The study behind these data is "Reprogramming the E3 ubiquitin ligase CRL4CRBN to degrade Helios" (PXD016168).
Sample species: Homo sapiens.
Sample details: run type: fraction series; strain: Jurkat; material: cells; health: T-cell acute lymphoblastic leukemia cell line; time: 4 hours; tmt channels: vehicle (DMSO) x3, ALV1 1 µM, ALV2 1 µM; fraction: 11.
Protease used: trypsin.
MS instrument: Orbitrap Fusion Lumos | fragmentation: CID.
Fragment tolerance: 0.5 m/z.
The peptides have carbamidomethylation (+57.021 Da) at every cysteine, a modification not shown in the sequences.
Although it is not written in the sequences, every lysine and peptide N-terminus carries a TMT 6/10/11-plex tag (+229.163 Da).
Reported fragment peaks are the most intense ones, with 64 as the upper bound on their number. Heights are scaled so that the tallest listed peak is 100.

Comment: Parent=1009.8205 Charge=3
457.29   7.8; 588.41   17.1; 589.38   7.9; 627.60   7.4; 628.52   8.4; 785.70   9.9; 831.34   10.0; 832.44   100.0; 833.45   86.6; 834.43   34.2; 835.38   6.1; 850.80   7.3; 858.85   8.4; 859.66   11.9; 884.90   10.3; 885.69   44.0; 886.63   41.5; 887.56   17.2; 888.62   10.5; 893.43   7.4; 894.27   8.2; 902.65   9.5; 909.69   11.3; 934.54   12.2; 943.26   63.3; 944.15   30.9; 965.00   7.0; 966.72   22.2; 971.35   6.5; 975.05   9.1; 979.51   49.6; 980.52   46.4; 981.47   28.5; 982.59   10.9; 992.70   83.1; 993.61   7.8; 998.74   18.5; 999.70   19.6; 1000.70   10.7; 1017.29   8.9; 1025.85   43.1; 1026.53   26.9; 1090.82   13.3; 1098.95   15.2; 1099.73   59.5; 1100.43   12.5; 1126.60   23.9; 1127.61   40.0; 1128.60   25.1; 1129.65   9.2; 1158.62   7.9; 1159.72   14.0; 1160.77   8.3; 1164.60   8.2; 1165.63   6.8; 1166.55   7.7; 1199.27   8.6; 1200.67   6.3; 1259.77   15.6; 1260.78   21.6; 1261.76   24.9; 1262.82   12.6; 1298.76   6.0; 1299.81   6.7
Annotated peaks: y8 (832.44); y9 (979.51); y10 (1126.60); y16++ (884.90); y24++ (1299.81); b4 (588.41); b7 (885.69); b8 (998.74); b9 (1158.62); b10 (1259.77); b14++ (858.85); b18++ (1098.95); b22++ (1261.76); b4 iso1 (589.38)
Match: SLGTPTVICTPTEESVFFPGN(+0.98)GESDR
Certainty: leaning, 75%
Precursor neutral mass: 3026.440 Da